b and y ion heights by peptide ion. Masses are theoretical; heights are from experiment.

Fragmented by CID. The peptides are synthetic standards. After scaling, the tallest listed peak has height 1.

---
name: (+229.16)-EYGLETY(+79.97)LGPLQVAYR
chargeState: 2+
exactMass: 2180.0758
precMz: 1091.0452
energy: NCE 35
moz: [338.182,359.213,409.219,508.288,508.798,522.276,579.298,630.313,636.346,692.382,749.430,801.900,821.424,830.411,846.483,903.505,911.942,922.472,1016.589,1165.502,1259.618,1278.586,1335.607,1360.666,1432.660,1489.709,1545.744,1602.793,1659.814,1673.802,1772.871,1822.878,1843.908]
rel_int: [0.040,0.190,0.100,0.150,0.030,0.230,0.290,0.010,0.170,0.390,0.090,0.030,0.500,0.040,0.420,1.000,0.070,0.200,0.730,0.170,0.160,0.410,0.310,0.490,0.020,0.040,0.130,0.080,0.230,0.130,0.110,0.220,0.050]
assignment: ["y2","b1","y3","y4","y9(2+)","b2","b3","y10(2+)","y5","b4","y6","y13(2+)","b5","y14(2+)","y7","y8","y15(2+)","b6","y9","b7","y10","b8","b9","y11","b10","y12","b11","y13","y14","b12","b13","y15","b14"]

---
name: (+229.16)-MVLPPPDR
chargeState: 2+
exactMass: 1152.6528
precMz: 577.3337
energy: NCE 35
moz: [175.119,361.211,387.199,460.279,484.251,573.363,581.304,670.416,694.388,793.457,979.548]
rel_int: [0.130,0.260,0.030,1.000,0.050,0.040,0.010,0.060,0.220,0.250,0.300]
assignment: ["y1","b1","y3","b2","y4","b3","y5","b4","y6","y7","b7"]

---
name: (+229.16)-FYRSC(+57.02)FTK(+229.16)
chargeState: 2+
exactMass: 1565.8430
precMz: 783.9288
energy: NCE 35
moz: [376.276,377.239,477.323,514.281,540.302,545.771,595.813,624.392,696.403,871.455,943.466,1027.556,1090.534,1190.619,1191.582]
rel_int: [0.695,0.389,0.400,0.084,0.211,0.021,0.179,0.337,1.000,0.937,0.053,0.095,0.116,0.147,0.316]
assignment: ["y1","b1","y2","y6(2+)","b2","b6(2+)","y7(2+)","y3","b3","y5","b5","y6","b6","y7","b7"]

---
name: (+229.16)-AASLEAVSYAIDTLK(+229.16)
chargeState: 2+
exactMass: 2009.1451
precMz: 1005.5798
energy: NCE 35
moz: [301.207,372.244,376.276,459.276,489.360,572.361,590.407,619.863,655.382,701.403,705.434,719.903,772.440,776.445,818.518,819.961,855.480,871.509,889.556,958.541,1052.619,1121.604,1139.651,1192.641,1238.719,1305.725,1309.756,1420.752,1438.799,1521.800,1551.883,1634.884,1638.915,1709.952]
rel_int: [0.040,0.080,0.310,0.080,0.090,0.140,0.400,0.070,0.050,0.330,0.280,0.010,0.490,0.090,0.220,0.090,0.050,1.000,0.320,0.260,0.160,0.070,0.540,0.150,0.170,0.120,0.190,0.230,0.140,0.040,0.050,0.030,0.060,0.040]
assignment: ["b1","b2","y1","b3","y2","b4","y3","y9(2+)","y10(2+)","b5","y4","y11(2+)","b6","y12(2+)","y5","y13(2+)","y14(2+)","b7","y6","b8","y7","b9","y8","b10","y9","b11","y10","b12","y11","b13","y12","b14","y13","y14"]

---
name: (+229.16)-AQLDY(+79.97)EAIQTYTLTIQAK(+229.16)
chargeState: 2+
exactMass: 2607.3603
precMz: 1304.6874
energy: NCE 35
moz: [376.276,429.266,447.313,542.350,575.371,657.377,688.456,698.406,789.503,790.466,854.988,900.407,902.587,976.503,1003.635,1029.449,1034.016,1090.558,1100.486,1154.587,1166.698,1213.570,1267.746,1341.629,1395.804,1442.677,1508.889,1579.926,1605.740,1706.788,1708.968,1819.872,1920.919,1951.998]
rel_int: [0.120,0.100,0.150,0.100,0.370,0.540,0.220,0.070,0.470,0.220,0.070,0.150,0.300,0.100,0.490,0.370,0.100,0.130,0.620,0.190,0.470,1.000,0.730,0.390,0.610,0.070,0.300,0.270,0.130,0.030,0.070,0.080,0.020,0.230]
assignment: ["y1","b2","y2","b3","y3","b4","y4","y10(2+)","y5","y12(2+)","y13(2+)","b5","y6","y14(2+)","y7","b6","y15(2+)","y16(2+)","b7","y17(2+)","y8","b8","y9","b9","y10","b10","y11","y12","b11","b12","y13","b13","b14","y14"]

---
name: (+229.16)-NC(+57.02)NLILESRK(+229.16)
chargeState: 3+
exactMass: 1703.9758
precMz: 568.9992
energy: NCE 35
moz: [188.642,310.208,344.213,376.276,431.271,487.813,504.244,532.377,544.355,601.377,618.287,619.409,665.361,681.392,731.371,748.451,844.455,861.536,957.539,974.620,1086.582,1087.704]
rel_int: [0.023,1.000,0.116,0.302,0.047,0.047,0.047,0.023,0.047,0.093,0.256,0.116,0.186,0.093,0.604,0.047,0.465,0.070,0.116,0.023,0.302,0.186]
assignment: ["y1(2+)","y3(2+)","b1","y1","y5(2+)","y6(2+)","b2","y2","y7(2+)","y8(2+)","b3","y3","b9(2+)","y9(2+)","b4","y4","b5","y5","b6","y6","b7","y7"]

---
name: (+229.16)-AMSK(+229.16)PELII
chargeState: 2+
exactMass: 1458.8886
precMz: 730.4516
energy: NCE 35
moz: [301.207,432.248,438.772,487.313,519.280,551.820,584.365,608.362,664.904,876.538,941.623,1028.655,1159.696]
rel_int: [0.040,0.030,0.120,0.010,0.020,0.620,0.020,0.610,1.000,0.070,0.020,0.050,0.040]
assignment: ["b1","b2","b4(2+)","y4","b3","b6(2+)","y5","b7(2+)","b8(2+)","b4","y6","y7","y8"]